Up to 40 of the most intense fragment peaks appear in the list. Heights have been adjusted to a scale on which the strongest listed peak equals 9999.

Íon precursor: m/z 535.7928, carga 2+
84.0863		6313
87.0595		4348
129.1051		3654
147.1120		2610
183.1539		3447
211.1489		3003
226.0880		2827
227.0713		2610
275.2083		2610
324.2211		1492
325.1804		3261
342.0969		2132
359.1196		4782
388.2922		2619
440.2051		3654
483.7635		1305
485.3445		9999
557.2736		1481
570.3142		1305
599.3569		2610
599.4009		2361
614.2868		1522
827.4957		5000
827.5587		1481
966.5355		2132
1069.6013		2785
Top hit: NEDLNPLKK - firm
Modifications: none; Theoretical neutral mass: 1069.5768 Da; Precursor mass error: -5.3 ppm; Bonds covered: 6 of 8; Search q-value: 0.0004; Source protein: Small ribosomal subunit protein bS1 (rpsA, P56008); Species: Helicobacter pylori; Neutral mass: 1069.571 Da
Ions assigned:
* 147.11 = y1
* 275.21 = y2
* 342.10 = b3-NH3
* 359.12 = b3
* 388.29 = y3
* 485.34 = y4
* 827.50 = y7

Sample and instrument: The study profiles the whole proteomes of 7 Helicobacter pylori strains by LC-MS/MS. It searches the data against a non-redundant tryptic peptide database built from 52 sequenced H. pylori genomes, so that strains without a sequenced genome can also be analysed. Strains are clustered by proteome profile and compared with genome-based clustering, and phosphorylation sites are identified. Cleaved with trypsin.